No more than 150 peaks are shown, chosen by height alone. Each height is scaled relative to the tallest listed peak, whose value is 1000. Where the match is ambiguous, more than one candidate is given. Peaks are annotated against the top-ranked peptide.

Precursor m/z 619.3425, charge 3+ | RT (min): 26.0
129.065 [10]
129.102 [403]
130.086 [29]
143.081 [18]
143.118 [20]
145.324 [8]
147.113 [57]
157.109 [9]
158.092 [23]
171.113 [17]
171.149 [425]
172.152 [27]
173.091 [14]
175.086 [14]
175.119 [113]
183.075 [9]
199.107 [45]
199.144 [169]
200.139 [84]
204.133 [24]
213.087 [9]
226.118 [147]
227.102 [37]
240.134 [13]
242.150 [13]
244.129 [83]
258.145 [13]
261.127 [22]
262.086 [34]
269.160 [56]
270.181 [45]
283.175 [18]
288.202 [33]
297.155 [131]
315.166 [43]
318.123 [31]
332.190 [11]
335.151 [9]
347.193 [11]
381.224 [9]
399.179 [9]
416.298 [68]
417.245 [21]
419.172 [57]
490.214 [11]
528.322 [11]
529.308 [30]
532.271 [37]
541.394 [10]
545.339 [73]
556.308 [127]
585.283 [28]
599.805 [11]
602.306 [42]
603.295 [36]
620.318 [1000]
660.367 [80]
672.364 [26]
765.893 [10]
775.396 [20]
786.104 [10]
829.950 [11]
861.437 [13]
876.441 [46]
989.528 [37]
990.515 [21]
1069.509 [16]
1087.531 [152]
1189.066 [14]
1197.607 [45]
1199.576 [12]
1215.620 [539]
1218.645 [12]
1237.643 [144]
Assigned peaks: y1 at 147.113; y3 at 416.298; y4 at 545.339; y5 at 660.367; y6 at 775.396; y7 at 876.441; y8 at 989.528; y10 at 1215.620; y11 2+ at 672.364; b2 at 199.144; b3 at 270.181; y1-H2O at 129.102; y1-NH3 at 130.086; y3-NH3 2+ at 200.139; y10-H2O at 1197.607; y10-NH3 2+ at 599.805; a2 at 171.149; int. AA at 143.081; int. VA-CO at 143.118; int. VA at 171.113; int. AT at 173.091; int. PE-CO at 199.107; int. AAT-H2O at 226.118; int. PE at 227.102; int. VAA at 242.150; int. AAT at 244.129; int. AATA at 315.166; a2 13C at 172.152
Potential peptides:
1. VVAATAKPELTDDELRK [firm, 99%]
PTMs: none
Elemental formula: C80H138N22O28
Calculated mass: 1855.0051 Da
Share of listed intensity explained: 52%
Bonds covered: 11 of 16
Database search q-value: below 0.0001
Taxon: Priestia megaterium
Observed mass: 1855.006 Da

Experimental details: Taxonomy: Priestia megaterium NBRC 15308 = ATCC 14581. The sample: strain: NBRC 15308 (ATCC 14581). Proteins were digested with trypsin. Instrument used: Q Exactive.